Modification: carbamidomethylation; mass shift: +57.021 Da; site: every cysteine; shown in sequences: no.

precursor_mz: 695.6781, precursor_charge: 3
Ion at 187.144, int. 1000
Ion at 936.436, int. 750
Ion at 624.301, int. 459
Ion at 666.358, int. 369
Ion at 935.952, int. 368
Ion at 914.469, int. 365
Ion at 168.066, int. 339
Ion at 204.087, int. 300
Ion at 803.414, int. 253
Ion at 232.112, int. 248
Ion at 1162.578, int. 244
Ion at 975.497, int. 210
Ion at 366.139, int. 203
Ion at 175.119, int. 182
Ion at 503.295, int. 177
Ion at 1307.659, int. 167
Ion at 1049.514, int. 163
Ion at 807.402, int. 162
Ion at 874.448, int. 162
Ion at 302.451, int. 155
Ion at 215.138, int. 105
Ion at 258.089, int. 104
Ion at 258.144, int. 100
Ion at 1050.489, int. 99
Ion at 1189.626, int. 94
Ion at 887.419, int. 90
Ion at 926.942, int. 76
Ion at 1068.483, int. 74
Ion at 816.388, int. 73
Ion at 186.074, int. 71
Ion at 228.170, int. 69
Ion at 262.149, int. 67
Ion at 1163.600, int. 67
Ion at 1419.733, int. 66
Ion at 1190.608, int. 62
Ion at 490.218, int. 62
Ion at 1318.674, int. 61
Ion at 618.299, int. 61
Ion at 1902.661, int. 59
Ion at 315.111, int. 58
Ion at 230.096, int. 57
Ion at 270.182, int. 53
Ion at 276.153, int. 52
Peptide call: TLPCGHTETITAHYTLNR
Estimated probability: 99%
Mods: only the fixed ones
Formula: C89H141N27O29S
Monoisotopic mass: 2084.0109 Da
Precursor mass error: +0.7 ppm
Intensity explained: 52%
Bonds covered: 12 of 17
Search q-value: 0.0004
Source protein: Pregnancy zone protein (PZP, P20742)
Measured neutral mass: 2084.012 Da
Termini: one end was not made by the enzyme
Order not fixed by the main ion series: T1-L2, G5-H6, T9-I10, T15-N17
Fragment ions: 175.119 y1+, 187.144 a2+, 215.138 b2+, 230.096 int PC-CO, 258.089 int PC, 315.111 int PCG, 490.218 b9-H2O++, 503.295 y4+, 624.301 y16+++, 666.358 y5+, 803.414 y6+, 807.402 y14++, 874.448 y7+, 887.419 y15++, 926.942 y16-H2O++, 935.952 y16++, 975.497 y8+, 1189.626 y10+, 1318.674 y11+, 1419.733 y12+

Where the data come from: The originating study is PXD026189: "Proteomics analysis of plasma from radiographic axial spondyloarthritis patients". Sample: Homo sapiens. Recorded for this sample: material: depleted plasma; treatment: adalimumab; clinical group: axial spondyloarthritis, responder. Proteolysis: trypsin. The instrument was Q Exactive HF.